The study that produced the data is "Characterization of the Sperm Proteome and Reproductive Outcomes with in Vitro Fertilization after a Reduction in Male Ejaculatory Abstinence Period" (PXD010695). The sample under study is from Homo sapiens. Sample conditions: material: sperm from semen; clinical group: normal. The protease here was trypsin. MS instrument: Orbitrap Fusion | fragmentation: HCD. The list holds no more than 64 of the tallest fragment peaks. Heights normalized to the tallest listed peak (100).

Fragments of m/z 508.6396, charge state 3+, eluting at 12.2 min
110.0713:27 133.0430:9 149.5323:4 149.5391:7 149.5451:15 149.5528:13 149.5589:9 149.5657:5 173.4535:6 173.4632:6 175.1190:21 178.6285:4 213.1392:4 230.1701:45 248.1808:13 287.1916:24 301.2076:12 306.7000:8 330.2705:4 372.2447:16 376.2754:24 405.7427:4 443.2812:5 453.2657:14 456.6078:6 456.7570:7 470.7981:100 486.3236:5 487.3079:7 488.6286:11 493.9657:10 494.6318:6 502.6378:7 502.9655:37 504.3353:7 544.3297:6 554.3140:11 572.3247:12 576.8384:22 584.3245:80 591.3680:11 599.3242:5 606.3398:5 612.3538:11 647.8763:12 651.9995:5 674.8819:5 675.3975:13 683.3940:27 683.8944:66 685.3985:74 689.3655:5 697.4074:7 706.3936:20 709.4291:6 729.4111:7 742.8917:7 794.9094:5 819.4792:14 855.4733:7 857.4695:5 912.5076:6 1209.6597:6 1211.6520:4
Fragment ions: imm(H) 110.0713 | y1 175.1190 | whole tag 230.1701 | b1 301.2076 | b2 372.2447 | y5-NH3^2 405.7427 | y6^2 470.7981 | parent-H2O^3 502.6378 | parent-NH3^3 502.9655 | y8^2 576.8384 | b4 584.3245 | y9^2 612.3538 | b9^2 675.3975 | b5 697.4074 | y4-NH3 709.4291 | b7 855.4733
Best match: [TMT6plex]-AAPDITGHK[TMT6plex]R (confidence 0.99)
PTMs: a TMT 6/10/11-plex tag on the N-terminus and a TMT 6/10/11-plex tag on K9; Chemical formula: C61[13C]8H116N18[15N]2O18; Calculated mass: 1522.8986 Da; Cleavages seen: 6 of 9; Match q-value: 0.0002; Measured neutral mass: 1522.897 Da